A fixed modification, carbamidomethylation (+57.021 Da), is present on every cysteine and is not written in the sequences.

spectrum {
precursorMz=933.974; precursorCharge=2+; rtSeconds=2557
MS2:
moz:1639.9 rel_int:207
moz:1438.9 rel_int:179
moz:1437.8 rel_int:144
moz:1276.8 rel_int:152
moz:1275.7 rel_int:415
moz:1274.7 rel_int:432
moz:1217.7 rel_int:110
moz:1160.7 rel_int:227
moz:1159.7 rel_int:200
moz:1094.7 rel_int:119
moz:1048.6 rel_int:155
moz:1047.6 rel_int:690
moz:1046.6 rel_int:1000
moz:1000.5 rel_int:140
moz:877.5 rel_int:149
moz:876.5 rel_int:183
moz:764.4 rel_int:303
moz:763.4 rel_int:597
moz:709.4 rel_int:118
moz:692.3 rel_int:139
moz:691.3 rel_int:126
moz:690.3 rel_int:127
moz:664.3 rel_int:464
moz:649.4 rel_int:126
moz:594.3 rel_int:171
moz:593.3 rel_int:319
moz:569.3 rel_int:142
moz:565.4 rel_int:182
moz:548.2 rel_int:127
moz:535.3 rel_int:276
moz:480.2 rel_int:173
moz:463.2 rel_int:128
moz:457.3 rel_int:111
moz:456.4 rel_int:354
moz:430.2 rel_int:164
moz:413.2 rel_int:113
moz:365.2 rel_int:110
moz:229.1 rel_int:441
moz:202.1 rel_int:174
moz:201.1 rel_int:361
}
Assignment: VESNYDILGIVEGTTEK (confident)
Modifications: none; Explained intensity: 65%; Bond coverage: 9 of 16; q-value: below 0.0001; Protein: Heat shock protein DnaJ domain protein (Nmar_1767, A9A3W3); Position in protein: 2-18; Taxon: Nitrosopumilus maritimus; Observed mass: 1865.933 Da
Fragment assignments: {"a2": 201.1, "b2": 229.1, "b4-NH3": 413.2, "b4": 430.2, "y5": 535.3, "a5": 565.4, "b5": 593.3, "y6": 664.3, "b6-H2O": 690.3, "y7": 763.4, "y7 M+1": 764.4, "y8": 876.5, "y10": 1046.6, "y10 M+1": 1047.6, "y11": 1159.7, "y12": 1274.7, "y12 M+1": 1275.7, "y13": 1437.8}

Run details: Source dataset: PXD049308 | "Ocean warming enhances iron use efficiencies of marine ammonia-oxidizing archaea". Source species: Nitrosopumilus maritimus SCM1. The sample: strain: SCM1; material: whole cells; medium: trace metal clean medium with 1 mM ammonia. Proteolytic enzyme: trypsin. What were the spectra measured on? Orbitrap Fusion. MS2 resolution: low (0.5 m/z tolerance).